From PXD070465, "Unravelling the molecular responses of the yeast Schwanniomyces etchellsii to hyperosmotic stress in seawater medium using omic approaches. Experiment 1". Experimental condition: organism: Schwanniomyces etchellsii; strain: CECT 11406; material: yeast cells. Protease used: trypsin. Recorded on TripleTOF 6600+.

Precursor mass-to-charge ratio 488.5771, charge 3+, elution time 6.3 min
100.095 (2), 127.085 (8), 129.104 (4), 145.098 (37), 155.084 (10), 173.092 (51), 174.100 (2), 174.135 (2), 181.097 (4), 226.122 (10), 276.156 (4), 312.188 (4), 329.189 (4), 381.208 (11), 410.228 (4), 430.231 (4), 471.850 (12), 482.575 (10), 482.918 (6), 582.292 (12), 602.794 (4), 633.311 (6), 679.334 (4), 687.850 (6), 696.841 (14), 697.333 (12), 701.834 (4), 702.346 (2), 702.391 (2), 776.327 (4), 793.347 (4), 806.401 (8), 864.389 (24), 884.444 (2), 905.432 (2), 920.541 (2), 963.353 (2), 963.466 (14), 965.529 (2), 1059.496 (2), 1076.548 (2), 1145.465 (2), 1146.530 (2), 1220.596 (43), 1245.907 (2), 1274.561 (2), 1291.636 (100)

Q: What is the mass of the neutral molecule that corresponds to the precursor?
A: Computed: 1462.709 Da. Method: (m/z − 1.00728) × 3.

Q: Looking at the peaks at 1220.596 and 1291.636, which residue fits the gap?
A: The difference is 71.040, which corresponds to alanine (A), residue mass 71.037.

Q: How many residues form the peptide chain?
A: Residues: 14.

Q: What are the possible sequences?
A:
- ATAGSIVADKNC(cam)EK (99%)

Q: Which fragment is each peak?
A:
y_1-H2O+	129.104
a_2+	145.098
b_2-H2O+	155.084
b_2+	173.092
b_3-H2O+	226.122
y_2+	276.156
precursor-H2O+++	482.575
y_10++	582.292
y_13-H2O++	687.850
y_13++	696.841
y_6-NH3+	776.327
y_6+	793.347
y_7+	864.389
y_8+	963.466
y_9-NH3+	1059.496
y_9+	1076.548
y_10-NH3+	1146.530
y_11+	1220.596
y_12+	1291.636

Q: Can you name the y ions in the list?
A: y2, y6, y7, y8, y9, y10, y11, y12 and y13.